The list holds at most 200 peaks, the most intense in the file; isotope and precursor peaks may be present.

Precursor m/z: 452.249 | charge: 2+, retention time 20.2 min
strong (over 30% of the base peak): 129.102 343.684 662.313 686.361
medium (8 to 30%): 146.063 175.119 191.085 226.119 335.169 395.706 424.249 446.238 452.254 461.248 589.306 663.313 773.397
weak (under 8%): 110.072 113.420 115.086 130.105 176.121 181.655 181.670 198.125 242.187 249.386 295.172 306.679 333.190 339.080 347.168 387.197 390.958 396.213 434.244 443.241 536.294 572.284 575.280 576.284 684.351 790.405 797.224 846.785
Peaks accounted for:
175.119	y1
176.121	y1 iso1
242.187	b2
347.168	y3
387.197	y7-17^2
395.706	y7^2
443.241	precursor-18^2
446.238	y4
575.280	y5
662.313	y6
663.313	y6 iso1
790.405	y7
Ranking: {"LKSEVGDR": 0.99}
Elemental formula: C37H66N12O14; Bond coverage: 6 of 7; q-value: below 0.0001; Species: Mycobacterium tuberculosis; Observed mass: 902.483 Da; Stretches of unproven order: G6-D7
Probably co-isolated: MSPQQASR [z=2] - y3 333.190, y4 461.248, y5 589.306, y6 686.361, y7 773.397

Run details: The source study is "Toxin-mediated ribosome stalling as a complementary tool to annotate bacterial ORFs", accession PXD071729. Organism of origin: Mycobacterium tuberculosis H37Rv. Proteins were cut into peptides with trypsin. MS used: Orbitrap Eclipse.